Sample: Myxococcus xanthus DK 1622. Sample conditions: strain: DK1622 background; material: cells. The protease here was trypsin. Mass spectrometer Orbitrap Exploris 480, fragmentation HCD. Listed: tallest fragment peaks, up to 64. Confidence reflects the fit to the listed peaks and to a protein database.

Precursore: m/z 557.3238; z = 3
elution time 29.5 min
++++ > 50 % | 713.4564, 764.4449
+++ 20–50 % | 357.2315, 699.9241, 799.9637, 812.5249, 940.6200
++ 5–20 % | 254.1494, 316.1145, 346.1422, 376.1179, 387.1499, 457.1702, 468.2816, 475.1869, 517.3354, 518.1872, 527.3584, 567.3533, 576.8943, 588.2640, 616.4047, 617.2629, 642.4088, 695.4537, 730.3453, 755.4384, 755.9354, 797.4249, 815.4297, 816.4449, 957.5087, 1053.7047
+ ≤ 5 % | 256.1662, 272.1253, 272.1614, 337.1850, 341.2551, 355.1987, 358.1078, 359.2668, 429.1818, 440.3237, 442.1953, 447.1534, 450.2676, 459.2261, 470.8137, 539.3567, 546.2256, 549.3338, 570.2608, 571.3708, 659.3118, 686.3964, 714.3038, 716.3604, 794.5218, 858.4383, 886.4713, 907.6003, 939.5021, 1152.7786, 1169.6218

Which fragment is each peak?
internal PVG (254.1494) | b3 (272.1253) | internal GTL (272.1614) | internal AED (316.1145) | y3-18 (341.2551) | internal DMV (346.1422) | internal PVGT (355.1987) | y7^2 (357.2315) | internal EDM-18 (358.1078) | y3 (359.2668) | internal EDM (376.1179) | b4 (387.1499) | internal VLKV (440.3237) | internal AEDM (447.1534) | internal DMVL (459.2261) | internal PVGTL (468.2816) | y9^2 (470.8137) | internal EDMV (475.1869) | y5 (517.3354) | b5 (518.1872) | y10^2 (527.3584) | internal PVGTLV (567.3533) | y11^2 (576.8943) | y6 (616.4047) | b6 (617.2629) | y12^2 (642.4088) | y13^2 (699.9241) | y7 (713.4564) | b7 (730.3453) | y14-18^2 (755.4384) | y14-17^2 (755.9354) | y14^2 (764.4449) | y8-18 (794.5218) | y15^2 (799.9637) | y8 (812.5249) | b8 (858.4383) | b9-18 (939.5021) | y9 (940.6200) | b9 (957.5087) | y10 (1053.7047) | y11 (1152.7786)

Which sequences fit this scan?
1. AAEDMVLKVPVGTLVK 99%

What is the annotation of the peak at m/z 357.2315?
Ion: y7^2. m/z: 357.2315. Corresponds to the last 7 residues (PVGTLVK), charge 2+.